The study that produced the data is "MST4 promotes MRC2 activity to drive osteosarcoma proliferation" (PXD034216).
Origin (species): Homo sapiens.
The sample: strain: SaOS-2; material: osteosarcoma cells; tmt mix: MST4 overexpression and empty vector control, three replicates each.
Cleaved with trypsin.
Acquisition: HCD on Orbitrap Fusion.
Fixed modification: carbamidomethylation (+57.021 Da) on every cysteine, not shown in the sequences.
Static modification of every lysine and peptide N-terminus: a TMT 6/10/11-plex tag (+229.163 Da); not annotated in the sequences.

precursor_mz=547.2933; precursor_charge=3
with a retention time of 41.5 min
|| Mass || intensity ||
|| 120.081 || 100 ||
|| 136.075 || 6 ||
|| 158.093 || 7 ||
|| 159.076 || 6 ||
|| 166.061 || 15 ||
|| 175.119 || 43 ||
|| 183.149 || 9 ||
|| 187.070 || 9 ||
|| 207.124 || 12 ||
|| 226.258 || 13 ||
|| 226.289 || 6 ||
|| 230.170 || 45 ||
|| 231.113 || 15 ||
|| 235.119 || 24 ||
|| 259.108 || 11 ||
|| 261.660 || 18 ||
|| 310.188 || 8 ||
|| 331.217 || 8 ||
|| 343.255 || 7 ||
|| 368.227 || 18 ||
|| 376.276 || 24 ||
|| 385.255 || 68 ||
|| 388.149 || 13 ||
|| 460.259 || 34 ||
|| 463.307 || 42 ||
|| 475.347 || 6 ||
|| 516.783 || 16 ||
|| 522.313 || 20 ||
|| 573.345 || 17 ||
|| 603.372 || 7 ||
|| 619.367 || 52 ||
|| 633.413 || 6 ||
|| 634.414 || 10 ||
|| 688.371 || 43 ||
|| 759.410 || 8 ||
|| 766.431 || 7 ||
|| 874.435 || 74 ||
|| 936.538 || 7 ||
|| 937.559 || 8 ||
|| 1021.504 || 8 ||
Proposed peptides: {"TEIDADFPHPLR": "99%"}
Elemental formula: C71[13C]4H115N18[15N]O22; Intensity explained: 74%; Backbone bonds with an ion: 10 of 11; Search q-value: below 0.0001; From protein: DNA polymerase kappa (POLK, Q9UBT6); Residues: 494-505; Organism: Homo sapiens; Observed mass: 1638.858 Da
Fragment ions: imm(F) = 120.081 | b6 = 874.435 | y3 = 385.255 | y5 = 619.367 | tag ion = 230.170 | b4 = 688.371 | y1 = 175.119 | b2 = 460.259 | internal PH = 235.119 | y4 = 522.313 | y3-NH3 = 368.227 | y4²⁺ = 261.660 | b3 = 573.345 | internal PH-CO = 207.124 | internal DA = 187.070 | y5²⁺ = 310.188 | b1 = 331.217 | b5 = 759.410 | b7 = 1021.504 | y6 = 766.431 | y1-NH3 = 158.093 | internal DA-CO = 159.076